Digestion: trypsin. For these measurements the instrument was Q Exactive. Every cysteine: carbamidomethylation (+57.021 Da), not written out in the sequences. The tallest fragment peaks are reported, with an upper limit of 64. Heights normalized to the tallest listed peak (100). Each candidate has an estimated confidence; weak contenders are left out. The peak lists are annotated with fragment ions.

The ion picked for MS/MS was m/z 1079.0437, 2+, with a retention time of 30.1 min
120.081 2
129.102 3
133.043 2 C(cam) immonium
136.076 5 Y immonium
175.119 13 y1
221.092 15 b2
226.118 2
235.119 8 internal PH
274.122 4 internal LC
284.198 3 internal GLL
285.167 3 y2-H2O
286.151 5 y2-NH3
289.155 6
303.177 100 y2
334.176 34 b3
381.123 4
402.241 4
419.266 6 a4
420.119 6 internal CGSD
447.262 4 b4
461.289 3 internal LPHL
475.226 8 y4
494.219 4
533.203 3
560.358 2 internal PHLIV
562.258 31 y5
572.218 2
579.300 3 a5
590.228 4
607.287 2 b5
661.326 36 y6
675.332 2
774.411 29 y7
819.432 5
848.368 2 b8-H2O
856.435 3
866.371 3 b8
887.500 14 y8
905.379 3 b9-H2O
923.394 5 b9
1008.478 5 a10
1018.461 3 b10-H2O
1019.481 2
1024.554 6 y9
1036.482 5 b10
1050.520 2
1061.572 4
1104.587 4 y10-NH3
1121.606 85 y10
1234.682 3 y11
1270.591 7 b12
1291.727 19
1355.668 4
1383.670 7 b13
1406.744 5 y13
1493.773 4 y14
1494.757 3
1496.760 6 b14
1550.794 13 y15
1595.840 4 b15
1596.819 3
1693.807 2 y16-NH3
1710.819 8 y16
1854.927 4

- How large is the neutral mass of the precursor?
  Neutral mass = 2 × (m/z − 1.00728) = 2156.073 Da.

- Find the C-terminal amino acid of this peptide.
  Arginine, symbol R.

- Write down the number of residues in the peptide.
  Residues: 20.

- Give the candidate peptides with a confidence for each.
  YGLLCGSDGLPHLIVSGDQR
How sure: secure, 99%